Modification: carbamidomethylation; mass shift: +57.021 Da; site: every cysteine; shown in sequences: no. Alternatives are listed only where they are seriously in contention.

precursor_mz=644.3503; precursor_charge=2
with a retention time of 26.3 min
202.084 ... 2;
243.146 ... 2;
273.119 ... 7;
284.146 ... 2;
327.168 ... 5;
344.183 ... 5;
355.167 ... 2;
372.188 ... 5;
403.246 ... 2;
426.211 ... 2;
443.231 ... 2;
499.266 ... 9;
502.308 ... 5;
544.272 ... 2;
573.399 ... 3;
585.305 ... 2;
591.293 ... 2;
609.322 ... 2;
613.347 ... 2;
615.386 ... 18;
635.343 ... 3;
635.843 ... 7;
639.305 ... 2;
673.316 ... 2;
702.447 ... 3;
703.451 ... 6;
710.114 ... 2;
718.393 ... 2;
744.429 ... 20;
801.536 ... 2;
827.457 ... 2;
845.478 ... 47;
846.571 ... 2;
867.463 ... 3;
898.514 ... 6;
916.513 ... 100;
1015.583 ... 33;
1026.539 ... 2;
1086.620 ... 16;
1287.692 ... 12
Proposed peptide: SNAVATELVLDR
ID confidence: 0.99
Other contenders: -
Formula: C54H94N16O20
Precursor mass error: +2.3 ppm
Intensity explained: 85%
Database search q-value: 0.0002
Neutral mass: 1286.686 Da
Order not shown by the fragments: S1-N2, V9-R12
Labelled peaks:
mz,ion
502.308,y4
615.386,y5
744.429,y6
845.478,y7
916.513,y8
1015.583,y9
1086.620,y10
202.084,b2
273.119,b3
372.188,b4
443.231,b5
544.272,b6
673.316,b7
827.457,y7-H2O
898.514,y8-H2O
355.167,b4-NH3
867.463,b9-H2O
635.343,parent-H2O++
635.843,parent-NH3++
1287.692,parent
344.183,int. TEL

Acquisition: Species: Phytophthora nicotianae. The study asks which membrane proteins of Phytophthora parasitica zoospores could mediate environmental sensing, and whether they are polarized between flagella and cell body. Flagella and cell bodies were separated by vortexing, enriched for membrane proteins, gel-fractionated into bands and analysed by label-free LC-MS/MS in four biological replicates per fraction. Recorded for this sample: material: zoospore flagella membrane fraction; time: zoospore stage; medium: V8 liquid medium, then 2% water agar for 7 days, zoospores released in water; extract: membrane-enriched (Mem-PER), SDS-PAGE gel band in-gel tryptic digest. Protein cleavage by trypsin. Note that the instrument was timsTOF Pro.